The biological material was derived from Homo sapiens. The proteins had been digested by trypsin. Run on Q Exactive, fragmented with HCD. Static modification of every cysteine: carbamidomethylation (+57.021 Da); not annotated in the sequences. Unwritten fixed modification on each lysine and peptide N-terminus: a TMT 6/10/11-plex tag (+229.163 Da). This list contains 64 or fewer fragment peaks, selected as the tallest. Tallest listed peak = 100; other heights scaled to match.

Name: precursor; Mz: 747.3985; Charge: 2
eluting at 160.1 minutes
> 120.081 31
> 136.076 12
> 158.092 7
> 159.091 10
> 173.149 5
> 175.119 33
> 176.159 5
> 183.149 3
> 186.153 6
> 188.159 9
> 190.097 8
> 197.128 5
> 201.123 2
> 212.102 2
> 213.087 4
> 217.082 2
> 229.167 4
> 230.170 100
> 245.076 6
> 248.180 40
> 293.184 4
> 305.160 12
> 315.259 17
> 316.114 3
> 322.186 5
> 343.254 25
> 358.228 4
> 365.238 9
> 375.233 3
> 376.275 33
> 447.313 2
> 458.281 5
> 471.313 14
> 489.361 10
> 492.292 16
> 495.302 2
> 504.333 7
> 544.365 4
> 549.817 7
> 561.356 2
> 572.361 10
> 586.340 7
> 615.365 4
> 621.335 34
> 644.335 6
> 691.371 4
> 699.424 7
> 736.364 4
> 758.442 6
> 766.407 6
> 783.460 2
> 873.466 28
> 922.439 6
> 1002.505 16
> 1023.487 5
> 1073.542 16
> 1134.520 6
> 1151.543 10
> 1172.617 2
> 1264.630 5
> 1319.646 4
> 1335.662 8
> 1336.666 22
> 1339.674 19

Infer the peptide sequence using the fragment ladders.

Charge 2+ and m/z 747.3985 put the neutral mass of the precursor at 1492.782 Da.

Reading from the C-terminal end, the y series starts at water plus a proton (19.018):
y1 175.119: +156.101 = R
y2 322.186: +147.067 = F
y4 492.292: +170.106 = a gap (could be A + V, or G + L/I, in either order)
y5 621.335: +129.043 = E
y6 736.364: +115.029 = D
y7 922.439: +186.075 = W
y8 1023.487: +101.048 = T
y9 1151.543: +128.056 = Q
What is left from the last y ion to MH+: 342.25 = L/I with the terminal +229.16

Beginning at a proton (1.007), read the b ions from the N-terminus:
b1 343.254: +342.247 = L/I with the terminal +229.16
b2 471.313: +128.059 = Q
b3 572.361: +101.048 = T
b4 758.442: +186.081 = W
b5 873.466: +115.024 = D
b6 1002.505: +129.039 = E
b7 1073.542: +71.037 = A
b8 1172.617: +99.075 = V
Spacing between the final b ion and MH+ minus water: 303.16 = a gap (could be F + R, in either order)

Peptide matched to the spectrum: LQTWDEAVFR, computed mass 1492.788 Da. The steps do not tell L from I, so the letters chosen there are not shown by the ladders.

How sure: secure, 99%
Fragment ions:
mz,ion
175.12,y(1)
322.19,y(2)
492.29,y(4)
621.34,y(5)
736.36,y(6)
922.44,y(7)
1023.49,y(8)
1151.54,y(9)
343.25,b(1)
471.31,b(2)
572.36,b(3)
758.44,b(4)
873.47,b(5)
1002.51,b(6)
1073.54,b(7)
1172.62,b(8)
158.09,y(1)-NH3
305.16,y(2)-NH3
1134.52,y(9)-NH3
315.26,a(1)
544.37,a(3)
217.08,internal-DE-CO
245.08,internal-DE
316.11,internal-DEA
120.08,imm. F
159.09,imm. W
230.17,cleaved tag